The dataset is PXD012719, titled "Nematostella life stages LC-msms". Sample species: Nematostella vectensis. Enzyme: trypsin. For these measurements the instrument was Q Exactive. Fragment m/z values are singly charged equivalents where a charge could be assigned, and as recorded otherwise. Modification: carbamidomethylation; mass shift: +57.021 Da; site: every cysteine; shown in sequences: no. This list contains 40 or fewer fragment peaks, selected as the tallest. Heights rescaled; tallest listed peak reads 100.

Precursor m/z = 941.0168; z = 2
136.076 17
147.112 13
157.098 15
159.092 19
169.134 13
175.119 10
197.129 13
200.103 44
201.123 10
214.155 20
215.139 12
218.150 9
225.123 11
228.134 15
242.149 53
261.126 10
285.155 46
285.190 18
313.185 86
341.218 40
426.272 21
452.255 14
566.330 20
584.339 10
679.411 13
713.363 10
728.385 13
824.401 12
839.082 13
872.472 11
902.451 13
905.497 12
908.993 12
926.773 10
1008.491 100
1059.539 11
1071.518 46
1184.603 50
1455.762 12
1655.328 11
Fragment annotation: 147.112 -> y(1), 218.150 -> y(2), 1071.518 -> y(11), 1184.603 -> y(12), 1455.762 -> y(15), 728.385 -> y(15) 2+, 200.103 -> b(2), 313.185 -> b(3), 426.272 -> b(4), 584.339 -> b(6), 201.123 -> y(2)-NH3, 566.330 -> b(6)-H2O, 679.411 -> b(7)-H2O, 285.190 -> a(3), 157.098 -> int(GV), 197.129 -> int(TL-H2O), 215.139 -> int(TL)
Interpretation: (+43.01)-GVILGTLLGLDHMGVSGAK (prob. 35%)
Measured neutral mass: 1880.019 Da